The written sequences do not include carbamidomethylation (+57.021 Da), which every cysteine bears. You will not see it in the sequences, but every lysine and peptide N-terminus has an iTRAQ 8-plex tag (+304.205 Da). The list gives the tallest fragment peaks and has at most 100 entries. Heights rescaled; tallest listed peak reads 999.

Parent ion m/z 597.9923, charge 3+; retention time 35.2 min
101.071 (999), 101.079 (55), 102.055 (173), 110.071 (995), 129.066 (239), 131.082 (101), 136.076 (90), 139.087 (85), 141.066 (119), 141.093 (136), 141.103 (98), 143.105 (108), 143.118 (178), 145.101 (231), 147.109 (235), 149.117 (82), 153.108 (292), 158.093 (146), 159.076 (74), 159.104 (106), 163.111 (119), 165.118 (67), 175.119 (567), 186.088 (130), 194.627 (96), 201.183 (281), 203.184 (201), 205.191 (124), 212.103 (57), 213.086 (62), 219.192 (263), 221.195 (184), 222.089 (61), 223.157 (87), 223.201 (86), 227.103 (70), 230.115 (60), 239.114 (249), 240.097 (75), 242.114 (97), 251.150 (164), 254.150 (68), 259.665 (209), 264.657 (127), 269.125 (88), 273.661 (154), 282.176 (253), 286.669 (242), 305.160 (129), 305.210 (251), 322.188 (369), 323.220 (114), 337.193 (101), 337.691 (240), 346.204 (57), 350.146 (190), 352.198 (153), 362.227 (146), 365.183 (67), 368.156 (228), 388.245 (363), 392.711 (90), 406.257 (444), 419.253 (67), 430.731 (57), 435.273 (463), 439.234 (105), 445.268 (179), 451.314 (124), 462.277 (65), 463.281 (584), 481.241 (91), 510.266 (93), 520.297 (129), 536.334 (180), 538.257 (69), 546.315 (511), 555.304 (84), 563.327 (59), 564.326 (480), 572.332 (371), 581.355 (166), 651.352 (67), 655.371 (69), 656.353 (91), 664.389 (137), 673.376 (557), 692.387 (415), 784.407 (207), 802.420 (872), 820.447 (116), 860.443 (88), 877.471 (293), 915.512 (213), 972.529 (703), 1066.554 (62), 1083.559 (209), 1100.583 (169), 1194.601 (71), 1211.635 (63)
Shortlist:
#1 TGTQQGIETHLFR | 0.99
Modifications: only the fixed ones | Error: -1.7 ppm | Explained intensity: 66% | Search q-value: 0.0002 | Measured neutral mass: 1790.955 Da
Ion assignments: y1 (175.12) | y2 (322.19) | y3 (435.27) | y4 (572.33) | y4++ (286.67) | y5 (673.38) | y5++ (337.19) | y6 (802.42) | y7 (915.51) | y8 (972.53) | y9 (1100.58) | b1 (406.26) | b2 (463.28) | b3 (564.33) | b4 (692.39) | b5 (820.45) | b6 (877.47) | y1-NH3 (158.09) | y2-NH3 (305.16) | y4-NH3 (555.30) | y5-H2O (655.37) | y5-NH3 (656.35) | y6-H2O (784.41) | y6-H2O++ (392.71) | y9-NH3 (1083.56) | y10-NH3 (1211.64) | b2-H2O (445.27) | b3-H2O (546.32) | b6-NH3 (860.44) | a3 (536.33) | a4 (664.39) | int(GT-CO) (131.08) | int(GT-H2O) (141.07) | int(GT) (159.08) | int(QG) (186.09) | int(TQ-H2O) (212.10) | int(HL-CO) (223.16) | int(TQ) (230.12) | int(TH) (239.11) | int(HL) (251.15) | int(ETH-H2O) (350.15) | int(THL) (352.20) | int(ETH) (368.16) | int(IETH) (481.24) | immonium Q (101.07) | immonium E (102.06) | immonium H (110.07) | whole tag (305.21)

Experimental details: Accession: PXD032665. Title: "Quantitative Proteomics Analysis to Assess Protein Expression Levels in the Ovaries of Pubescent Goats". Organism(s): Capra hircus. Proteins were digested with trypsin. Instrument = Q Exactive HF.